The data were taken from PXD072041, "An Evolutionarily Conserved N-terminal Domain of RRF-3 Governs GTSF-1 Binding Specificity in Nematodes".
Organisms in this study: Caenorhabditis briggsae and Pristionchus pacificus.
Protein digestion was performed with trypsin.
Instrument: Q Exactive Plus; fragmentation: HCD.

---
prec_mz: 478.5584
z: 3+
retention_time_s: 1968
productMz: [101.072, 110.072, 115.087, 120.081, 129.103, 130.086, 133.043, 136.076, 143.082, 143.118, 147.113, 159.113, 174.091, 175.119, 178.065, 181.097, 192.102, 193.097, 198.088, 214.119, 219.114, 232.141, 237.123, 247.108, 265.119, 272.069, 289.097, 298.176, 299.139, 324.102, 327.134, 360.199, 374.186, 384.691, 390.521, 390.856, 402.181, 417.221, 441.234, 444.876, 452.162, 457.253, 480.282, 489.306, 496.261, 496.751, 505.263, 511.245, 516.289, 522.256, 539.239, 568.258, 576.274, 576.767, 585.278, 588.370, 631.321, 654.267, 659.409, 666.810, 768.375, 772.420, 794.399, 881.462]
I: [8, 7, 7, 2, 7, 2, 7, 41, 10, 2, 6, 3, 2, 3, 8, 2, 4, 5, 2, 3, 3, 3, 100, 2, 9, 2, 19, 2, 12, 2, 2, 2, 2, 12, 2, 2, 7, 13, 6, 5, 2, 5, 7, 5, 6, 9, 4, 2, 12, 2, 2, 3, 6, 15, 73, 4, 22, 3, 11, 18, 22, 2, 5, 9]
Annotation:
| m/z | ion |
|---|---|
| 175.119 | y1 +R |
| 232.141 | y2 +G |
| 360.199 | y3 +Q |
| 417.221 | y4 +G |
| 516.289 | y5 +V |
| 631.321 | y6 +D |
| 768.375 | y7 +H |
| 384.691 | y7^2+ |
| 881.462 | y8 +I |
| 441.234 | y8^2+ |
| 505.263 | y9^2+ +Q |
| 585.278 | y10^2+ +C[Carbamidomethyl] |
| 390.521 | y10^3+ |
| 666.810 | y11^2+ +Y |
| 444.876 | y11^3+ |
| 265.119 | b2 +TY |
| 402.181 | b6^2+ |
| 496.261 | y9-H2O^2+ |
| 496.751 | y9-NH3^2+ |
| 576.274 | y10-H2O^2+ |
| 576.767 | y10-NH3^2+ |
| 247.108 | b2-H2O |
| 237.123 | a2 |
| 289.097 | internal C[Carbamidomethyl]Q |
| 324.102 | internal YC[Carbamidomethyl] |
| 452.162 | internal YC[Carbamidomethyl]Q |
| 539.239 | internal C[Carbamidomethyl]QIH |
| 101.072 | imm Q |
| 110.072 | imm H |
| 133.043 | imm C(cam) |
| 136.076 | imm Y |
| 390.856 | y10^3+ 13C |
Candidate sequences:
1. TYC[Carbamidomethyl]QIHDVGQGR, probability 0.99
Modified residues: carbamidomethylation on C3
Chemical formula: C59H92N20O20S
Precursor mass error: +1.1 ppm
Share of listed intensity explained: 77%
Cleavages seen: 11 of 11
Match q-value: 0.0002
Precursor neutral mass: 1432.653 Da
Residues whose order the peaks leave open: none